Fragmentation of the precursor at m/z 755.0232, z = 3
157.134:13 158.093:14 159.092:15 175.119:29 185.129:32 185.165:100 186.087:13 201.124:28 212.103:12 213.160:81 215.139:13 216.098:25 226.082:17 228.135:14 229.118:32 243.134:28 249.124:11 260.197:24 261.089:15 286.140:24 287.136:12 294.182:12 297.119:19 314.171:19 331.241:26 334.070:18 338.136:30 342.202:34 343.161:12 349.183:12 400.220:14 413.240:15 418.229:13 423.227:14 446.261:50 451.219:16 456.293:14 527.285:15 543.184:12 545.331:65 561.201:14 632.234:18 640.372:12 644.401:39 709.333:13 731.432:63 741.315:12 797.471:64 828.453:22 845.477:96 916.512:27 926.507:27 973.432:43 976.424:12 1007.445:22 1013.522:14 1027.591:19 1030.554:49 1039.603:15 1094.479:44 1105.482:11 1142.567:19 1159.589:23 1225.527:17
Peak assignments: a2 185.165; y8 845.477; b2 213.160; y5 545.331; y7 731.432; y4 446.261; y10 1030.554; b10 973.432; y6 644.401; b3 342.202; int(AL) 185.129; int(LD) 229.118; int(LE) 243.134; int(LD-CO) 201.124; y9 916.512; y2 260.197; int(GLD) 286.140; y11 1159.589; y8-NH3 828.453; int(LEA) 314.171; y11-NH3 1142.567; int(DCD) 334.070; b6 527.285; int(ME) 261.089; b4 413.240; int(GGL) 228.135; int(NA-CO) 158.093; y10-NH3 1013.522; int(NSVV) 400.220; int(LE-CO) 215.139; int(AL-CO) 157.134; int(NA) 186.087; b7 640.372; int(GGLD) 343.161
Best match: VLEAGGLDCDMENANSVVDALK
Match probability: 99%
Modifications: none | Chemical formula: C93H155N25O36S2 | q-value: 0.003 | Stretches of unproven order: V1-L2, D8-D10, D19-A20, L21-K22

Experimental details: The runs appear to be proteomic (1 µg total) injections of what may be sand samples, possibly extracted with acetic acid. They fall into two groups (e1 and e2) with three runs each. Proteins were cut into peptides with trypsin. The peptide ions were fragmented by HCD.